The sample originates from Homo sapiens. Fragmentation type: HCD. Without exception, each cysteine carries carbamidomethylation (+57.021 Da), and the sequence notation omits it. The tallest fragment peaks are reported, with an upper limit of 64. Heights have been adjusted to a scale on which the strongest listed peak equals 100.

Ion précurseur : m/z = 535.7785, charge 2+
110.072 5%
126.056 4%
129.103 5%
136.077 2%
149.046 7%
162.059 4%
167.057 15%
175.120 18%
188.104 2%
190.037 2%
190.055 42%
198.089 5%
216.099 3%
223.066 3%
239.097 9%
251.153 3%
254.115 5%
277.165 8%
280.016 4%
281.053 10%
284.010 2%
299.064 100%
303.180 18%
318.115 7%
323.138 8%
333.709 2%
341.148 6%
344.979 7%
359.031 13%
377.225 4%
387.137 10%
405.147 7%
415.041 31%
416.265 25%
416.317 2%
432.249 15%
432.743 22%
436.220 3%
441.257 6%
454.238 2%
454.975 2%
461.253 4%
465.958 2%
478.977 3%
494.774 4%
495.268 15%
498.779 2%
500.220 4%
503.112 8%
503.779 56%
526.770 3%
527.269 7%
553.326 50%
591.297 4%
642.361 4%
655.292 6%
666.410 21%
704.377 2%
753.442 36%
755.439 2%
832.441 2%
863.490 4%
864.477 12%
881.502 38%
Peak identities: 175.120 [y1 +R]; 303.180 [y2 +Q]; 416.265 [y3 +L]; 553.326 [y4 +H]; 277.165 [y4^2]; 666.410 [y5 +L]; 333.709 [y5^2]; 753.442 [y6 +S]; 377.225 [y6^2]; 881.502 [y7 +Q]; 441.257 [y7^2]; 190.055 [b1 +[+42.0106]-M[+15.9949]]; 318.115 [b2 +Q]; 405.147 [b3 +S]; 655.292 [b5 +LH]; 863.490 [y7-H2O]; 864.477 [y7-NH3]; 432.249 [y7-H2O^2]; 432.743 [y7-NH3^2]; 254.115 [b2-CH4SO]; 341.148 [b3-CH4SO]; 387.137 [b3-H2O]; 500.220 [b4-H2O]; 591.297 [b5-CH4SO]; 704.377 [b6-CH4SO]; 832.441 [b7-CH4SO]; 162.059 [a1]; 503.779 [p-CH4SO^2]; 526.770 [p-H2O^2]; 527.269 [p-NH3^2]; 188.104 [int. QS-CO]; 198.089 [int. QS-H2O]; 216.099 [int. QS]; 251.153 [int. LH]; 110.072 [immonium H]
Best match: [+42.0106]-M[+15.9949]QSLHLQR
How sure: near certain
Molecular formula: C44H75N15O14S
Calculated mass: 1069.5339 Da
Precursor error: +8.0 ppm
Protein match: Rho GTPase-activating protein 12 (ARHGAP12, Q8IWW6)
Residues: 95-102
Measured neutral mass: 1069.542 Da
Residues whose order the peaks leave open: none